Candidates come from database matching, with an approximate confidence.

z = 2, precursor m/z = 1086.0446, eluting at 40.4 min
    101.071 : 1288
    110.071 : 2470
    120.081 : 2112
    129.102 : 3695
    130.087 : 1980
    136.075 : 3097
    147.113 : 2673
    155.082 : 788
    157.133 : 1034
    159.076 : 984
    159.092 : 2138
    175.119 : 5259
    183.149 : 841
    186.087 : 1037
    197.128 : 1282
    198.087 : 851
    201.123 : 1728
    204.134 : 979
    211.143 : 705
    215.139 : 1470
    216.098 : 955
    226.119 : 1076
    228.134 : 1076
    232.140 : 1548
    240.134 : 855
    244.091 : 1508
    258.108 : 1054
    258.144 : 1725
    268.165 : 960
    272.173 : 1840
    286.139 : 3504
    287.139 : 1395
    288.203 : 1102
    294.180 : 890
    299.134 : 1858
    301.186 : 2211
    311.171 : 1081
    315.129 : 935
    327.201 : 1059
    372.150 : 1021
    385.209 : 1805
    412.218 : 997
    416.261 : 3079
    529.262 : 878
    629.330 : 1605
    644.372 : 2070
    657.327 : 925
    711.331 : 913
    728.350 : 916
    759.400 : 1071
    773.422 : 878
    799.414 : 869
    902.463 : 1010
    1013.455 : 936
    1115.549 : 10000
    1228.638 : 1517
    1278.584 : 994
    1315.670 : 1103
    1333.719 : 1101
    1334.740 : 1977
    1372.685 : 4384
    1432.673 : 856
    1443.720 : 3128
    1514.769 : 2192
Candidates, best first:
1. LTANEQAAGSLPQMDLDQLR: 99%
Mods: none; Elemental formula: C90H151N27O33S; Precursor mass error: +2.7 ppm; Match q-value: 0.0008; Observed mass: 2170.075 Da; Residues whose order the peaks leave open: L1-T2, A3-E5, P12-M14, L16-D17
Fragment annotation:
    101.071 : 1288 imm Q
    110.071 : 2470 n/a
    120.081 : 2112 n/a
    129.102 : 3695 n/a
    130.087 : 1980 n/a
    136.075 : 3097 n/a
    147.113 : 2673 n/a
    155.082 : 788 n/a
    157.133 : 1034 n/a
    159.076 : 984 n/a
    159.092 : 2138 n/a
    175.119 : 5259 y(1)
    183.149 : 841 n/a
    186.087 : 1037 n/a
    197.128 : 1282 b(2)-H2O
    198.087 : 851 int(AGS-H2O)
    201.123 : 1728 n/a
    204.134 : 979 n/a
    211.143 : 705 n/a
    215.139 : 1470 b(2)
    216.098 : 955 int(AGS)
    226.119 : 1076 n/a
    228.134 : 1076 n/a
    232.140 : 1548 n/a
    240.134 : 855 int(GSL-H2O)
    244.091 : 1508 n/a
    258.108 : 1054 n/a
    258.144 : 1725 int(GSL)
    268.165 : 960 b(3)-H2O
    272.173 : 1840 n/a
    286.139 : 3504 n/a
    287.139 : 1395 n/a
    288.203 : 1102 y(2)
    294.180 : 890 n/a
    299.134 : 1858 n/a
    301.186 : 2211 n/a
    311.171 : 1081 n/a
    315.129 : 935 int(ANE)
    327.201 : 1059 n/a
    372.150 : 1021 int(NEQ)
    385.209 : 1805 n/a
    412.218 : 997 n/a
    416.261 : 3079 y(3)
    529.262 : 878 b(5)
    629.330 : 1605 n/a
    644.372 : 2070 y(5)
    657.327 : 925 b(6)
    711.331 : 913 b(7)-NH3
    728.350 : 916 b(7)
    759.400 : 1071 y(6)
    773.422 : 878 n/a
    799.414 : 869 n/a
    902.463 : 1010 n/a
    1013.455 : 936 n/a
    1115.549 : 10000 y(9)
    1228.638 : 1517 y(10)
    1278.584 : 994 n/a
    1315.670 : 1103 y(11)
    1333.719 : 1101 n/a
    1334.740 : 1977 n/a
    1372.685 : 4384 y(12)
    1432.673 : 856 n/a
    1443.720 : 3128 y(13)
    1514.769 : 2192 y(14)

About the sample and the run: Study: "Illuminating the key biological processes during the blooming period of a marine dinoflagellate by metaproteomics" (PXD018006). Organism: Prorocentrum donghaiense. Recorded for this sample: material: cells (field phytoplankton); setting: coastal sea, dinoflagellate bloom area; extract: tryptic peptides, high-pH reversed-phase fraction. The sample was digested using trypsin. The peptide ions were fragmented by HCD; the mass spectrometer was Q Exactive HF.